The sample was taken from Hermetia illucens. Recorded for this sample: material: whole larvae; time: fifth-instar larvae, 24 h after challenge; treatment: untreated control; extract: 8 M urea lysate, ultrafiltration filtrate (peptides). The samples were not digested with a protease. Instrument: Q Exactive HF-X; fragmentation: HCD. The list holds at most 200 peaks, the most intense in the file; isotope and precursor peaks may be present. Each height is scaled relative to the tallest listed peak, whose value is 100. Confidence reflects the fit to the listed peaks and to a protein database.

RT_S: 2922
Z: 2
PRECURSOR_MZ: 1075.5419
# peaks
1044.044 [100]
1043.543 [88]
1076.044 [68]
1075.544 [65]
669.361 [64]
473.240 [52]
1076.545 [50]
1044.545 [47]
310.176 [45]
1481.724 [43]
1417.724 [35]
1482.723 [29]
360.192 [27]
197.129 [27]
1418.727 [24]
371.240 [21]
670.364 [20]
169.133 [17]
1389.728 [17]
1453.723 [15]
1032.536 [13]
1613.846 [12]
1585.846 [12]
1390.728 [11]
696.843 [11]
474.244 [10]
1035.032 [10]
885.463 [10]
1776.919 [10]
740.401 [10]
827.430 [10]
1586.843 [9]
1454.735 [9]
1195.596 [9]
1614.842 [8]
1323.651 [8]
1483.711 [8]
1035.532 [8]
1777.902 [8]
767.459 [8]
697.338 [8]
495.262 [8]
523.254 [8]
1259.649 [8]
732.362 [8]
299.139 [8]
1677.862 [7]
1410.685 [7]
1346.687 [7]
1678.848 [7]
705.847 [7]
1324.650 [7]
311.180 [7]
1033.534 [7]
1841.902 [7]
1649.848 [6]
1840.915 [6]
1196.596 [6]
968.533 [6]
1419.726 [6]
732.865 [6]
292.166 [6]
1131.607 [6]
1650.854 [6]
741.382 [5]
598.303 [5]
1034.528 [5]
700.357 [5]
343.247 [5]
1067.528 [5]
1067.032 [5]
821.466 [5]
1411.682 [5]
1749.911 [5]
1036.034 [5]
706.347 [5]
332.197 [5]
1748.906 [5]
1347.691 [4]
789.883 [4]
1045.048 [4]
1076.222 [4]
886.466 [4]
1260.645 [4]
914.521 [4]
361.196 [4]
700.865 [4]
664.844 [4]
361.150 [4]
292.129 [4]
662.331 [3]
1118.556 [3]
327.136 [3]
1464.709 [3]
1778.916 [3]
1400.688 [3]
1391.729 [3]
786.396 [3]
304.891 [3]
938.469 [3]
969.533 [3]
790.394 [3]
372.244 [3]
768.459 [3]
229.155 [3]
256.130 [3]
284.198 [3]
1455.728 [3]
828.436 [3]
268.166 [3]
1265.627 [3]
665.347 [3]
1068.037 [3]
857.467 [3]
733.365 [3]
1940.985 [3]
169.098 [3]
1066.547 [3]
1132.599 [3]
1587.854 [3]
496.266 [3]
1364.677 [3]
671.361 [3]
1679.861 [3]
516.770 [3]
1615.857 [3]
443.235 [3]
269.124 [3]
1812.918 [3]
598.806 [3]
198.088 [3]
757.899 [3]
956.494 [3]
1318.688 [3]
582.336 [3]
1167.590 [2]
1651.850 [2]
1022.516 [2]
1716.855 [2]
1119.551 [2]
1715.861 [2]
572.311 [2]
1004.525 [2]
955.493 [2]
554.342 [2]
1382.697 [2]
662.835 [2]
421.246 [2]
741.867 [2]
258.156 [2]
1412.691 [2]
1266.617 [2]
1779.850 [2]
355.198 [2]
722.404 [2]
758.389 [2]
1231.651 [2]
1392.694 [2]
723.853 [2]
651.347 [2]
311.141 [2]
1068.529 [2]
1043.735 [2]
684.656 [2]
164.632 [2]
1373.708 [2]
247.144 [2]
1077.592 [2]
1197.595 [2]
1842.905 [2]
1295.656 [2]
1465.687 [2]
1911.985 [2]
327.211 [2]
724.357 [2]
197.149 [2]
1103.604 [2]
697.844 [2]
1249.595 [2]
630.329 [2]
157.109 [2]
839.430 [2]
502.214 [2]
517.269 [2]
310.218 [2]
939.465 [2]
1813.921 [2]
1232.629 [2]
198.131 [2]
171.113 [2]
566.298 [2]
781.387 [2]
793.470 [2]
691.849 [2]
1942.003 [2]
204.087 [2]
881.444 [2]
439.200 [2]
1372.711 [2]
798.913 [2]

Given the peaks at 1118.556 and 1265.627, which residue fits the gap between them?
The interval measures 147.071 and matches phenylalanine (F), residue mass 147.068.

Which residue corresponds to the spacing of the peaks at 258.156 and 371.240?
The peaks are 113.084 apart, matching leucine or isoleucine (L/I) with residue mass 113.084.

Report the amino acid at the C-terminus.
Lysine [K].

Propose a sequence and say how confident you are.
RTIPNGM[Oxidation]VFYQSAPVYYK
Match confidence: near certain

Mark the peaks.
AP internal at 169.098; PV-CO internal at 169.133; PV internal at 197.129; PV internal+i at 198.131; VF internal at 247.144; SAP internal at 256.130; b2 at 258.156; APV internal at 268.166; PNG internal at 269.124; YQ internal at 292.129; y2-H2O at 292.166; YY-CO internal at 299.139; y2 at 310.176; FY internal at 311.141; y2+i at 311.180; YY internal at 327.136; a3 at 343.247; SAPV internal at 355.198; PVY internal at 360.192; PVY internal+i at 361.196; b3 at 371.240; b3+i at 372.244; FYQ internal at 439.200; y3 at 473.240; y3+i at 474.244; b9²⁺ at 516.770; b9²⁺+i at 517.269; PVYY internal at 523.254; a5 at 554.342; y4 at 572.311; b5 at 582.336; b10²⁺ at 598.303; b10²⁺+i at 598.806; b11²⁺ at 662.331; b11²⁺+i at 662.835; y5 at 669.361; y5+i at 670.364; y5+2i at 671.361; b12-H2O²⁺ at 696.843; b12²⁺ at 705.847; b12²⁺+i at 706.347; b13-H2O²⁺ at 732.362; b13-H2O²⁺+i at 732.865; b13-H2O²⁺+2i at 733.365; y6 at 740.401; b14-NH3²⁺ at 781.387; b7 at 786.396; b14²⁺ at 789.883; b8-CH4SO at 821.466; y7 at 827.430; y7+i at 828.436; b15²⁺ at 839.430; a8 at 857.467; b8 at 885.463; b8+i at 886.466; y8-NH3 at 938.469; y8-NH3+i at 939.465; y8 at 955.493; y8+i at 956.494; b9-CH4SO at 968.533; b9-CH4SO+i at 969.533; b9 at 1032.536; b9+i at 1033.534; parent-CH4SO²⁺ at 1043.543; parent-CH4SO²⁺+i at 1044.044; parent-CH4SO²⁺+2i at 1044.545; parent-CH4SO²⁺+3i at 1045.048; parent-H2O²⁺ at 1066.547; parent-NH3²⁺ at 1067.032; parent-NH3²⁺+i at 1067.528; parent-NH3²⁺+2i at 1068.037; parent²⁺ at 1075.544; parent²⁺+i at 1076.044; parent²⁺+2i at 1076.545; y9 at 1118.556; y9+i at 1119.551; b10 at 1195.596; b10+i at 1196.596; b10+2i at 1197.595; b11-CH4SO at 1259.649; b11-CH4SO+i at 1260.645; y10 at 1265.627; a11 at 1295.656; b11 at 1323.651; b11+i at 1324.650; y11-H2O at 1346.687; y11-H2O+i at 1347.691; y11 at 1364.677; a12 at 1382.697; b12 at 1410.685; b12+i at 1411.682; b12+2i at 1412.691; b13-CH4SO at 1417.724; b13-CH4SO+i at 1418.727; b13-CH4SO+2i at 1419.726; a13 at 1453.723; a13+i at 1454.735; a13+2i at 1455.728; b13-NH3 at 1464.709; b13 at 1481.724; b13+i at 1482.723; b15-CH4SO at 1613.846; b15-CH4SO+i at 1614.842; b15-CH4SO+2i at 1615.857; a15 at 1649.848; a15+i at 1650.854; a15+2i at 1651.850; b15 at 1677.862; b16-CH4SO at 1776.919; y15 at 1779.850; a16 at 1812.918; a16+i at 1813.921; b16 at 1840.915

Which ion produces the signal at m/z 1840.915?
The peak at m/z 1840.915 is the ion b16, which here means the first 16 residues (RTIPNGMVFYQSAPVY), charge 1+.